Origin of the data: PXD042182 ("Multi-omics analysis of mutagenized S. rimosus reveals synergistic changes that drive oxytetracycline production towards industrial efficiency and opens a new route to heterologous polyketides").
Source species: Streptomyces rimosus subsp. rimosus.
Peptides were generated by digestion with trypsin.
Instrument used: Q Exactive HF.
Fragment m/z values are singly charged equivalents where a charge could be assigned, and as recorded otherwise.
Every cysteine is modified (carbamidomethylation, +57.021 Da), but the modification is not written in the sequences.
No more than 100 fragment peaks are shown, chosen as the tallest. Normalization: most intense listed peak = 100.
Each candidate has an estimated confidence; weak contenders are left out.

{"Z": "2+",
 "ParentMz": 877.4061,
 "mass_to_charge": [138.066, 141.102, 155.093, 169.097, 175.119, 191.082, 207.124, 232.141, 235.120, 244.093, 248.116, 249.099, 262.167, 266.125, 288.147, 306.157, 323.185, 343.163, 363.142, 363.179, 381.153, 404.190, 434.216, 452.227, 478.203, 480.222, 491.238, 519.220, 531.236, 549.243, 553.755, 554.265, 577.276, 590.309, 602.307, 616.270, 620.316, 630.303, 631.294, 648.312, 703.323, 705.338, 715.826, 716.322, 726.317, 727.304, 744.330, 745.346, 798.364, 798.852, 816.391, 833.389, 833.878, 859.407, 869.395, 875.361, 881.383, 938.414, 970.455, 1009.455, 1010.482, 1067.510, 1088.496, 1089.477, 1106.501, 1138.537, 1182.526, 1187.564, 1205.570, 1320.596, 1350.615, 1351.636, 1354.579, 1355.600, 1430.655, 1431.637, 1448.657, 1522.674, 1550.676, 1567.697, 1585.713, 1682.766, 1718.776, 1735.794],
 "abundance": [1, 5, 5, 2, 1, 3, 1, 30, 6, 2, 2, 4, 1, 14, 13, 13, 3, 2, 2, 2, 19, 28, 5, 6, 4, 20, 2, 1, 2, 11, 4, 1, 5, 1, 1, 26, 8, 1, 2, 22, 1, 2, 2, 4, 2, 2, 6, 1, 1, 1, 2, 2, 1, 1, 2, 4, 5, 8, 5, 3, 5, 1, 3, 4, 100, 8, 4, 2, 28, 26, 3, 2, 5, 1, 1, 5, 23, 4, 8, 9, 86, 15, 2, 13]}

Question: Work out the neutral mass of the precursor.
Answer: Computed: 1752.798 Da. Method: (m/z − 1.00728) × 2.

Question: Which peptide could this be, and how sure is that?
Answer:
1. APHQDVPAGHQPDGDGR, confident

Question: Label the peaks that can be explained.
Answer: a2 at 141.10, b2 at 169.10, y1 at 175.12, internal PH-CO at 207.12, y2 at 232.14, internal PH at 235.12, internal QD at 244.09, internal HQ at 266.13, b3-H2O at 288.15, b3 at 306.16, internal QDV at 343.16, internal PHQ at 363.18, internal HQD at 381.15, y4 at 404.19, b4 at 434.22, internal PHQD at 478.20, internal HQDV at 480.22, internal PAGHQ at 491.24, y5 at 519.22, b5-H2O at 531.24, b5 at 549.24, y11++ at 553.76, internal PHQDV at 577.28, y6 at 616.27, a6 at 620.32, b6-H2O at 630.30, b6 at 648.31, y14-H2O++ at 715.83, y14-NH3++ at 716.32, y7-H2O at 726.32, y7-NH3 at 727.30, y7 at 744.33, y8 at 881.38, y9 at 938.41, y10 at 1009.46, b10 at 1010.48, y11-H2O at 1088.50, y11-NH3 at 1089.48, y11 at 1106.50, b11 at 1138.54, y12-H2O at 1187.56, y12 at 1205.57, y13 at 1320.60, b13 at 1350.62, y14-H2O at 1430.66, y14-NH3 at 1431.64, y14 at 1448.66, b15 at 1522.67, y15-H2O at 1567.70, y15 at 1585.71, y16 at 1682.77

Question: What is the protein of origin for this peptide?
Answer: Potassium-transporting ATPase ATP-binding subunit (kdpB1, A0ABY3YXL4), residues 9 to 25.

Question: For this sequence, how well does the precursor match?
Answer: Error +2.8 ppm vs. calculated m/z 877.4037.

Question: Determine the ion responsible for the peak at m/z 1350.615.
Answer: The ion b13 accounts for m/z 1350.615: the first 13 residues (APHQDVPAGHQPD), charge 1+.

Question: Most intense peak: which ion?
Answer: Ion y11 is the peak at m/z 1106.501: the last 11 residues (PAGHQPDGDGR), charge 1+.